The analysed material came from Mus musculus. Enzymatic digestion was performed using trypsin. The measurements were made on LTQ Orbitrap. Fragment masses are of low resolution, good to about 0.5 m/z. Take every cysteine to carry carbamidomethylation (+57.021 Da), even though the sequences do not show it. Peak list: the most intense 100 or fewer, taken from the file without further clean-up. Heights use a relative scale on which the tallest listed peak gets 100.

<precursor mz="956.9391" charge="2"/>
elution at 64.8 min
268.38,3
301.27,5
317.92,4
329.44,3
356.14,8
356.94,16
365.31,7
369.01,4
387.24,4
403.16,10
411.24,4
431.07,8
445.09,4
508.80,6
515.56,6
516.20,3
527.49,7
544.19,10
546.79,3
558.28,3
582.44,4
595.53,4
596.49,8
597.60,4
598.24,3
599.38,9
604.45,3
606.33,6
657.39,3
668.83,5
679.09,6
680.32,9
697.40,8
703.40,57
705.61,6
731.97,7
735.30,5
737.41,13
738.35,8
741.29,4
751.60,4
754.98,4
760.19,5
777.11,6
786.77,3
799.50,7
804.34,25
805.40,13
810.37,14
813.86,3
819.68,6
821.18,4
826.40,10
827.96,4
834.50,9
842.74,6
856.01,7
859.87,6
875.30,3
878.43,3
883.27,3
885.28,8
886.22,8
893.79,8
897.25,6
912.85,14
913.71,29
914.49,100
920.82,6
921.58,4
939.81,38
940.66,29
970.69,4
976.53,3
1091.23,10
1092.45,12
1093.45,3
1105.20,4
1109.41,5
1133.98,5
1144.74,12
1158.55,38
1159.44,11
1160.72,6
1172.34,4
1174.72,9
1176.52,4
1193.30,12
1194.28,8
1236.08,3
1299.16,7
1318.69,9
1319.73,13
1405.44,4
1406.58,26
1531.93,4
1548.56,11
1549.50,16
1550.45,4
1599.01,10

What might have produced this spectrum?
- GSMTMSCPWATPQLPDK(+6.02) (confidence 0.99)

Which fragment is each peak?
y6 at 703.40 | y10 at 1158.55 | y7 at 804.34 | y14-H2O 2+ at 810.37 | y7 isotope at 805.40 | b14 at 1548.56 | y10 isotope at 1159.44 | b10-H2O at 1091.23 | y11 at 1318.69 | y3 at 365.31 | y5 at 606.33 | b10 at 1109.41 | y8 at 875.30